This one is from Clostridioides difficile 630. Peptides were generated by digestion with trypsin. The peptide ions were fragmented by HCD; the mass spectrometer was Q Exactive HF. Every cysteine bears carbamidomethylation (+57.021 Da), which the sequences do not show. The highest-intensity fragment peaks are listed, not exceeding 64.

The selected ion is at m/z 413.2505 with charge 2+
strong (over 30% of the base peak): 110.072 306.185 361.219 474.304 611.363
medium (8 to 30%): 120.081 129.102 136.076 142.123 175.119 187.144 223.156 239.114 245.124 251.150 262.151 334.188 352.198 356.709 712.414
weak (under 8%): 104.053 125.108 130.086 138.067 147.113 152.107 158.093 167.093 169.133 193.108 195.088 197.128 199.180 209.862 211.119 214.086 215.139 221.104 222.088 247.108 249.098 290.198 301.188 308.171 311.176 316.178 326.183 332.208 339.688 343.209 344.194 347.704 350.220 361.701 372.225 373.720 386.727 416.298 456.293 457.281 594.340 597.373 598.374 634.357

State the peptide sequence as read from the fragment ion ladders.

The neutral mass is 824.486 Da for the 2+ precursor at m/z 413.2505.

Reading the y ions from the C-terminus, with water plus a proton (19.018) as the start:
y1 175.119: +156.101 = R
y2 262.151: +87.032 = S
y3 361.219: +99.068 = V
y4 474.304: +113.085 = L/I
y5 611.363: +137.059 = H
y6 712.414: +101.051 = T
Taking the last y ion from MH+ leaves 113.08 = L/I

Take a proton (1.007) as the start and read the b series from the N-terminus:
b2 215.139: +214.132 = a gap consistent with L/I + T
b3 352.198: +137.059 = H

Match: LTHIVSR, calculated mass 824.487 Da. The steps do not tell L from I, so the letters chosen there are not shown by the ladders.

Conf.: 0.99
Fragment annotation:
m/z 110.072: immonium H
m/z 158.093: y1-NH3
m/z 175.119: y1
m/z 187.144: a2
m/z 197.128: b2-H2O
m/z 211.119: int TH-CO
m/z 215.139: b2
m/z 221.104: int TH-H2O
m/z 223.156: int HI-CO
m/z 239.114: int TH
m/z 245.124: y2-NH3
m/z 251.150: int HI
m/z 262.151: y2
m/z 306.185: y5^2
m/z 334.188: b3-H2O
m/z 343.209: y3-H2O
m/z 344.194: y3-NH3
m/z 347.704: y6-H2O^2
m/z 350.220: int HIV
m/z 352.198: b3
m/z 356.709: y6^2
m/z 361.219: y3
m/z 456.293: y4-H2O
m/z 457.281: y4-NH3
m/z 474.304: y4
m/z 594.340: y5-NH3
m/z 611.363: y5
m/z 712.414: y6